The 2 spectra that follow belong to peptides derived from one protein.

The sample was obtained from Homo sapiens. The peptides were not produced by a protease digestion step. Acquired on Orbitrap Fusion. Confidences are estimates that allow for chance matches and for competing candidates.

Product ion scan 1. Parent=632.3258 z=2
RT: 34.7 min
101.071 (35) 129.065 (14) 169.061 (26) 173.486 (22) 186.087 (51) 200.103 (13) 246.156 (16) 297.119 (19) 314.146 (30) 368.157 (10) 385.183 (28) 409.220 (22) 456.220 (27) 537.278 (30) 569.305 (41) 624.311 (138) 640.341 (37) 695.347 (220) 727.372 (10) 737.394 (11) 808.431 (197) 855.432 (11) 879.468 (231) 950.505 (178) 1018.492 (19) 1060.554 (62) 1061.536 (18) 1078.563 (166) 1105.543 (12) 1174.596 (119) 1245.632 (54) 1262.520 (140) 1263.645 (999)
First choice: GQQAALASQYRA
Probability: 0.99
Explained peaks: Q immonium at 101.071, b2-NH3 at 169.061, b2 at 186.087, int(QA) at 200.103, y2 at 246.156, b3-NH3 at 297.119, b3 at 314.146, b4-NH3 at 368.157, b4 at 385.183, y3 at 409.220, b5 at 456.220, y4 at 537.278, b6 at 569.305, y5 at 624.311, b7 at 640.341, y6 at 695.347, b8 at 727.372, y7 at 808.431, b9 at 855.432, y8 at 879.468, y9 at 950.505, b10 at 1018.492, y10-H2O at 1060.554, y10-NH3 at 1061.536, y10 at 1078.563, b11 at 1174.596, precursor at 1263.645

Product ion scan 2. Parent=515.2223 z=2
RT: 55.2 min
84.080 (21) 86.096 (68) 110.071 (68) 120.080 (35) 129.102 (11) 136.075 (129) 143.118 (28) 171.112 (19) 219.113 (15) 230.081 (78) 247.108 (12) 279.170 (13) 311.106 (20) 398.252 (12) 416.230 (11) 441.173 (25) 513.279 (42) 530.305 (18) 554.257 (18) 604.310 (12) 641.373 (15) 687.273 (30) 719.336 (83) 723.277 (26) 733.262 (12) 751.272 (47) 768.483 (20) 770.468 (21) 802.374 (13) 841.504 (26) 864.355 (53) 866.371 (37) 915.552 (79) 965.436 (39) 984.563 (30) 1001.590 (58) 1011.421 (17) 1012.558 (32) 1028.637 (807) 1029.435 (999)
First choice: YM[Oxidation]DTSHLF
Probability: 0.99
Explained peaks: L/I immonium at 86.096, H immonium at 110.071, F immonium at 120.080, Y immonium at 136.075, b2-CH4SO at 247.108, y2 at 279.170, b2 at 311.106, y3 at 416.230, y5 at 604.310, b6-CH4SO at 687.273, y6 at 719.336, a6 at 723.277, b6-H2O at 733.262, b6 at 751.272, y7-CH4SO at 802.374, b7 at 864.355, y7 at 866.371, precursor at 1029.435

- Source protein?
  Protein PRRC2C (PRRC2C, Q9Y520).